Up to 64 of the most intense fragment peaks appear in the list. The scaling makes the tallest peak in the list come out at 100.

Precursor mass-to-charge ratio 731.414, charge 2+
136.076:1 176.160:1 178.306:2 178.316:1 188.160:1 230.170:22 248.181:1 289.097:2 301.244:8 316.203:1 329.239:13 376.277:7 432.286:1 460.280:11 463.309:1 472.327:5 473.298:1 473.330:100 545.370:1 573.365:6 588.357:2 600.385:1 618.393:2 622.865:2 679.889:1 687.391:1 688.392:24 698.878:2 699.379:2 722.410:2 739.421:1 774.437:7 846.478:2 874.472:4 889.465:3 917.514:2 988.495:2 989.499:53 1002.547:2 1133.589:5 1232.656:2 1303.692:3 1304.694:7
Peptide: (+229.16)-VMLDWDPK(+229.16)
Confidence: 0.99
Molecular formula: C62[13C]8H110N12[15N]2O17S; Bonds covered: 7 of 7; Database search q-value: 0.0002; Species: Arabidopsis thaliana; Order not fixed by the main ion series: none
Annotated peaks: 230.170 [intact tag]; 301.244 [a1]; 329.239 [b1]; 376.277 [y1]; 432.286 [a2]; 460.280 [b2]; 473.330 [y2]; 545.370 [a3]; 573.365 [b3]; 588.357 [y3]; 688.392 [b4]; 722.410 [precursor-H2O++]; 774.437 [y4]; 846.478 [a5]; 874.472 [b5]; 889.465 [y5]; 989.499 [b6]; 1002.547 [y6]; 1133.589 [y7]

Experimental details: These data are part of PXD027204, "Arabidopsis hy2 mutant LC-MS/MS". The biological material was derived from Arabidopsis thaliana. Experimental condition: strain: Col-4; material: seedlings; genotype: wild type; medium: half-strength Murashige and Skoog, 1% sucrose, agar; fraction: 5. Proteins were digested with trypsin. Data were collected with HCD fragmentation on Orbitrap Fusion Lumos.